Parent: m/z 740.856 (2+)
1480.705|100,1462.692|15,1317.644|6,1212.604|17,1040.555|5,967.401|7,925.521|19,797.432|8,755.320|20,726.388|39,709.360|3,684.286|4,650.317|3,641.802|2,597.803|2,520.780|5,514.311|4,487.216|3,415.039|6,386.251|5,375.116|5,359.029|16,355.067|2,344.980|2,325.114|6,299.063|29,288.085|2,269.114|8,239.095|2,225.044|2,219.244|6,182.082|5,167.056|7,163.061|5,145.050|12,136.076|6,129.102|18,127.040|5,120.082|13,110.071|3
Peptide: KTRQPDAKDGDSY [0.99]
Calculated mass: 1479.6954 Da
Matched intensity: 63%
Bond coverage: 8 of 12
Protein: DNA replication licensing factor MCM3 (MCM3, P25205)
Protein positions: 693-705
Organism: Homo sapiens
Neutral mass: 1479.697 Da
Order not fixed by the main ion series: K1-R3, P5-D6, G10-D11
Interpreted peaks:
1480.705|100 p,1462.692|15 ?,1317.644|6 ?,1212.604|17 b11,1040.555|5 b9,967.401|7 y9,925.521|19 b8,797.432|8 b7,755.320|20 y7,726.388|39 b6,709.360|3 b6-17,684.286|4 y6,650.317|3 b12^2,641.802|2 b12-17^2,597.803|2 b11-18^2,520.780|5 b9^2,514.311|4 b4,487.216|3 ?,415.039|6 ?,386.251|5 b3,375.116|5 int DGDS,359.029|16 ?,355.067|2 ?,344.980|2 ?,325.114|6 ?,299.063|29 ?,288.085|2 int DGD,269.114|8 y2,239.095|2 ?,225.044|2 ?,219.244|6 ?,182.082|5 y1,167.056|7 ?,163.061|5 ?,145.050|12 ?,136.076|6 imm Y,129.102|18 ?,127.040|5 ?,120.082|13 ?,110.071|3 ?

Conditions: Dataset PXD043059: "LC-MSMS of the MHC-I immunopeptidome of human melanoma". Species: Homo sapiens. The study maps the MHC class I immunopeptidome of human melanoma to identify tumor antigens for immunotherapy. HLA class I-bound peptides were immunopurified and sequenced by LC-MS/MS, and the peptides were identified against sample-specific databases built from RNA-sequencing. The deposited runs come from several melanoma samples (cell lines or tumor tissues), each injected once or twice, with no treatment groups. Sample details: extract: MHC class I immunoprecipitated peptides. Peptides analyzed as is, no protease digest. These spectra were measured on orbitrap.